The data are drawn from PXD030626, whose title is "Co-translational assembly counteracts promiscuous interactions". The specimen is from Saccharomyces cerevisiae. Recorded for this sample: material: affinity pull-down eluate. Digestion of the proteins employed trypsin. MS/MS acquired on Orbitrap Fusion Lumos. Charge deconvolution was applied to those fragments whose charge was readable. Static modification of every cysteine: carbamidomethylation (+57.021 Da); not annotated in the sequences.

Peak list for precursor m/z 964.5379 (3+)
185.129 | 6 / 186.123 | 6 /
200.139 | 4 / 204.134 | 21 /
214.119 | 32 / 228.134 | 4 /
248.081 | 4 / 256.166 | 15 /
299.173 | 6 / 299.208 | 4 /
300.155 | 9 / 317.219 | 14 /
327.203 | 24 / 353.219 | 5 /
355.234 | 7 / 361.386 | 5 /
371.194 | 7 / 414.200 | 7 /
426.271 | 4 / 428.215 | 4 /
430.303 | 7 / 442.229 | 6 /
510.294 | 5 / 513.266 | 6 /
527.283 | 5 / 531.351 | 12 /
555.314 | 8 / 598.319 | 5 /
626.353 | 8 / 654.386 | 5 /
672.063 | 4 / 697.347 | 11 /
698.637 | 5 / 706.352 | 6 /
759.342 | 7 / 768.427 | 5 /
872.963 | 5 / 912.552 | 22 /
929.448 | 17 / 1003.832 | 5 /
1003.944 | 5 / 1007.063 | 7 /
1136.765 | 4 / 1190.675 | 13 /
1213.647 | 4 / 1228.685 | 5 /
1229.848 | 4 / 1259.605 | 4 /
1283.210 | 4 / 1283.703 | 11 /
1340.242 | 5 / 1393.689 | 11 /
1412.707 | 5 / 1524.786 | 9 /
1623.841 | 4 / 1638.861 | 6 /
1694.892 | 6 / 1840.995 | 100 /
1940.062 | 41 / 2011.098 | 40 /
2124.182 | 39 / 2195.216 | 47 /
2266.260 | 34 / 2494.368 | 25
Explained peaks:
- 204.134: y(2) +GK
- 317.219: y(3) +I
- 430.303: y(4) +L
- 531.351: y(5) +T
- 912.552: y(9)
- 1840.995: y(18)
- 1940.062: y(19) +V
- 2011.098: y(20) +A
- 2124.182: y(21) +L
- 2195.216: y(22) +A
- 2266.260: y(23) +A
- 2494.368: y(25) +DL
- 1283.210: y(26)(2+) +A
- 214.119: b(2) +VN
- 327.203: b(3) +L
- 513.266: b(5) +AD
- 626.353: b(6) +L
- 768.427: b(8) +AA
- 186.123: a(2)
- 299.208: a(3)
- 185.129: int(LA)
- 200.139: int(NL-CO)
- 228.134: int(NL)
- 256.166: int(LAA)
- 299.173: int(NLA)
- 300.155: int(LAD)
- 355.234: int(ALAV)
- 371.194: int(ADLA)
- 414.200: int(NLAD)
- 1283.703: y(26)(2+) 13C
Proposed sequence: VNLADLAALAVPAGFRDDGLPNGITLIGK
Confidence in the match: 0.99
Competing matches: n/a
Mods: none; Formula: C130H215N35O39; Monoisotopic mass: 2890.5916 Da; Bonds covered: 15 of 28; Protein match: Urea amidolyase (DUR1,2, P32528); Protein's organism: Saccharomyces cerevisiae; Precursor neutral mass: 2890.592 Da